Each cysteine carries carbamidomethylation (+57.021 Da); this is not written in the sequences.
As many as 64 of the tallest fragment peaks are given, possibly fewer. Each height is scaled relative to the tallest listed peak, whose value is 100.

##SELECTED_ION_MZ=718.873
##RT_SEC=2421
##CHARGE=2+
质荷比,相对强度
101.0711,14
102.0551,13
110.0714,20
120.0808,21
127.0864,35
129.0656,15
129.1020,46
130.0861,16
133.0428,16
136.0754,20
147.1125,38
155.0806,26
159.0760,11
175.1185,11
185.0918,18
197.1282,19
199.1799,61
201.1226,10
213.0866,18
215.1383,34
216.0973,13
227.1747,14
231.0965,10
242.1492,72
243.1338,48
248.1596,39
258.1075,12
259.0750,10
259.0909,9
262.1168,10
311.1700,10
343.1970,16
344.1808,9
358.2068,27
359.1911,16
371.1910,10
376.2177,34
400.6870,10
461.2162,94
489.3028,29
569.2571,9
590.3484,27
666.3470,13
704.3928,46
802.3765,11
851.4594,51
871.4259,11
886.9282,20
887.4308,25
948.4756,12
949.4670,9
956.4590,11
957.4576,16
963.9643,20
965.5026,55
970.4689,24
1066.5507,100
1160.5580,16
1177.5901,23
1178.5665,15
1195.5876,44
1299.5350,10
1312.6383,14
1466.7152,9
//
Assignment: GALETNFNTLQTK
Chance of being right: 0.99
Modifications: none; Calculated monoisotopic mass: 1435.7307 Da; Backbone bonds with an ion: 11 of 12; Precursor neutral mass: 1435.731 Da
Peak assignments: a2 at 101.0711, imm E at 102.0551, imm F at 120.0808, b2 at 129.0656, y1-H2O at 129.1020, y1-NH3 at 130.0861, y1 at 147.1125, internal TL-H2O at 197.1282, internal ET-H2O at 213.0866, internal TL at 215.1383, internal TN at 216.0973, internal ET at 231.0965, b3 at 242.1492, internal LE at 243.1338, y2 at 248.1596, internal NF at 262.1168, a4 at 343.1970, internal LET at 344.1808, y3-H2O at 358.2068, y3-NH3 at 359.1911, b4 at 371.1910, y3 at 376.2177, y4 at 489.3028, b6-NH3 at 569.2571, y5 at 590.3484, y6 at 704.3928, y7 at 851.4594, y8-NH3 at 948.4756, y8 at 965.5026, y9 at 1066.5507, y10-H2O at 1177.5901, y10-NH3 at 1178.5665, y10 at 1195.5876

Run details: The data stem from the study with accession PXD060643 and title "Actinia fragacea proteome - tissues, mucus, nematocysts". Organism: Actinia fragacea. Experimental condition: extract: SDT buffer protein extract, trypsin digest. Digestion enzyme: trypsin. Measured on Q Exactive HF.